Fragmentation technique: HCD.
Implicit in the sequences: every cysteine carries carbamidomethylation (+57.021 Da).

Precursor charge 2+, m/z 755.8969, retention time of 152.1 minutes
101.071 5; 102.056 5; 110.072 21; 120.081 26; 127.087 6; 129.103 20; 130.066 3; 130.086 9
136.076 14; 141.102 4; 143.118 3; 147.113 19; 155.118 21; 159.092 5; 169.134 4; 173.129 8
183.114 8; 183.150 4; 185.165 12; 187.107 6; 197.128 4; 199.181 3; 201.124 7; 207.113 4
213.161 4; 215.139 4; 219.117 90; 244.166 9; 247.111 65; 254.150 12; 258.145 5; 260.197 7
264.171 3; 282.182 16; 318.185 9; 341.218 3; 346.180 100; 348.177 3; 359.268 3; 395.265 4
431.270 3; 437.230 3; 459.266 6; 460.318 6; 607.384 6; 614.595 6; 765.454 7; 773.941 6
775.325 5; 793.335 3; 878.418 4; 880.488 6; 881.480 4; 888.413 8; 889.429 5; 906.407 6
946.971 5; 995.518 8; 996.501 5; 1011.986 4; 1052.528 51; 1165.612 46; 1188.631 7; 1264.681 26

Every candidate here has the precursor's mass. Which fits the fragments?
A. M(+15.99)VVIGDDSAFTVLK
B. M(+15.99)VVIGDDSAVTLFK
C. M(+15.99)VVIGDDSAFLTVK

M(+15.99)VVIGDDSAFTVLK, candidate A. Matching the b and y ions to the spectrum gives 14 for A, 11 for B and 12 for C.

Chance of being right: 0.99
Fragment ions:
120.081: F immonium
129.103: y1-H2O
130.086: y1-NH3
147.113: y1
173.129: TV-CO internal
183.114: b2-CH4SO
185.165: VI-CO internal
201.124: TV internal
213.161: VI internal
219.117: a2
247.111: b2
260.197: y2
282.182: b3-CH4SO
318.185: a3
346.180: b3
359.268: y3
395.265: b4-CH4SO
431.270: a4
459.266: b4
460.318: y4
607.384: y5
765.454: y7
880.488: y8
995.518: y9
1052.528: y10
1165.612: y11
1264.681: y12